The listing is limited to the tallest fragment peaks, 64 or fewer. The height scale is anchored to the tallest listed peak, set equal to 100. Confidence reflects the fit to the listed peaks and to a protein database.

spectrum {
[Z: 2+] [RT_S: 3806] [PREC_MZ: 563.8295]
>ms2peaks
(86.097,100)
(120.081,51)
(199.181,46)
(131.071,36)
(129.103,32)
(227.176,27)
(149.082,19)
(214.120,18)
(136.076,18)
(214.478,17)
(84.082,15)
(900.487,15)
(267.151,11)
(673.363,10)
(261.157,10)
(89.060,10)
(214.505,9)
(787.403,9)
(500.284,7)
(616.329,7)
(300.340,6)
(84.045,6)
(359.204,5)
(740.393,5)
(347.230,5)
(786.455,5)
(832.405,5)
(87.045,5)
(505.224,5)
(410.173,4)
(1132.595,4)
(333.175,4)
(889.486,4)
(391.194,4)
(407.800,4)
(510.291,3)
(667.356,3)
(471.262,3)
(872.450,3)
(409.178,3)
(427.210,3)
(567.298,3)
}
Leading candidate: ILLNYYLSK (confident, 99%)
Mods: none
Formula: C55H87N11O14
Calculated mass: 1125.6434 Da
Error: +0.9 ppm
Cleavages seen: 5 of 8
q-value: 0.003
Interpreted peaks:
| m/z | ion |
|---|---|
| 86.097 | immonium L/I |
| 199.181 | a2 |
| 129.103 | y1-18 |
| 227.176 | b2 |
| 136.076 | immonium Y |
| 84.082 | immonium K-17 |
| 900.487 | y7 |
| 673.363 | y5 |
| 787.403 | y6 |
| 347.230 | y3 |
| 510.291 | y4 |

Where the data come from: The sample derives from Plasmodium falciparum 3D7. Conditions of this sample: strain: 3D7. The proteins were cleaved with trypsin. Spectra were recorded on Q Exactive HF-X using HCD fragmentation.